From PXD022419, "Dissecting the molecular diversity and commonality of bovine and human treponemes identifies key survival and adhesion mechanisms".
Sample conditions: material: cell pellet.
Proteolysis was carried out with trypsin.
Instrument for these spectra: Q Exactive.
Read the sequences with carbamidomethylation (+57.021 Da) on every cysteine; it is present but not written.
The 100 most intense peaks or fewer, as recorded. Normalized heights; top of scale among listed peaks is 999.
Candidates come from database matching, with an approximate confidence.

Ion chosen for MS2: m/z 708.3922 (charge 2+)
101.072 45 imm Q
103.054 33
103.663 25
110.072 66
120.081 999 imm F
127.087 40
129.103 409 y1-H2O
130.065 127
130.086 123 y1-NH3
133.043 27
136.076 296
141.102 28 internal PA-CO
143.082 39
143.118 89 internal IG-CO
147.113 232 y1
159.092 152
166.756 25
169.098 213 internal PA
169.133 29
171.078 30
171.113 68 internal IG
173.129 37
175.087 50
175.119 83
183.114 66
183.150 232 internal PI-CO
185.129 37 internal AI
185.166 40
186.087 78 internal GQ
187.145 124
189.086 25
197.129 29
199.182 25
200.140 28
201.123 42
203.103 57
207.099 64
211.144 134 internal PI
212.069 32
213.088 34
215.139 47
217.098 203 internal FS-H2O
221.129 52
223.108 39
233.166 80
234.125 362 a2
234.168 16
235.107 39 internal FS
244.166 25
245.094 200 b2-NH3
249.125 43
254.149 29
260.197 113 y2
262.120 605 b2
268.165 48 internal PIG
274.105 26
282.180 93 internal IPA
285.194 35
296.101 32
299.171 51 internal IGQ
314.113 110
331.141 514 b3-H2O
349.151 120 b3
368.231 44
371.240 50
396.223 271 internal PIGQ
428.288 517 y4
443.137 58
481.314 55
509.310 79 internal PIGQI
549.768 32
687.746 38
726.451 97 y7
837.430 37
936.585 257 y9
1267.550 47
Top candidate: NFSMPIGQIPAIK (prob. 0.99)
Modified residues: none; Theoretical neutral mass: 1414.7643 Da; Intensity explained: 71%; Bond coverage: 7 of 12; Protein: Phosphoenolpyruvate-protein phosphotransferase (ptsP, A0A0B7H0V0); Location: 533-545; Residues the ladder does not order: N1-F2, P5-I6, G7-I9, P10-A11